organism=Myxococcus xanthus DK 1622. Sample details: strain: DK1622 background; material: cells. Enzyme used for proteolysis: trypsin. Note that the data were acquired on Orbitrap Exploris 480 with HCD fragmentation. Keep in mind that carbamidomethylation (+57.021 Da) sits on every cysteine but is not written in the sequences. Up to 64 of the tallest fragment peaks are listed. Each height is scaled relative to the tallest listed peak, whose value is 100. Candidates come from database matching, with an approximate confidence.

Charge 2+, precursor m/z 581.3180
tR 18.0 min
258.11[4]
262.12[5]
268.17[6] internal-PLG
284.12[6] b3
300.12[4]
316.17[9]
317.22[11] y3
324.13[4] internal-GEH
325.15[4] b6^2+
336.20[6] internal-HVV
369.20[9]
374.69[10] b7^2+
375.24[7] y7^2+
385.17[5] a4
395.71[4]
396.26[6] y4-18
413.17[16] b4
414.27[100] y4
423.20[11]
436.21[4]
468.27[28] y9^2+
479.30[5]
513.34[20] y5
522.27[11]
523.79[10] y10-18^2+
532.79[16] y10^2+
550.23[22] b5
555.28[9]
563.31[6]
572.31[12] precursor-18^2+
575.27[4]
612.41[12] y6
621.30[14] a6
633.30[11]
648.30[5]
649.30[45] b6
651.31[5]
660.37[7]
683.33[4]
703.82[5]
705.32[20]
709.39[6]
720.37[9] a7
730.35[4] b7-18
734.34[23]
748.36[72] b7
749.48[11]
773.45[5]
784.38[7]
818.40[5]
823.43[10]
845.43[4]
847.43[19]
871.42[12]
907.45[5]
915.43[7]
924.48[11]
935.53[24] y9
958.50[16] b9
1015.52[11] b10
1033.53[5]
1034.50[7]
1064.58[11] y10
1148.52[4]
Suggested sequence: PEGEHVVPLGK
Confidence: secure
Could also be: -
Modifications: none
Molecular formula: C52H84N14O16
Monoisotopic mass: 1160.6190 Da
Error: +2.1 ppm
Cleavages seen: 10 of 10
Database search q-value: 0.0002
Observed mass: 1160.621 Da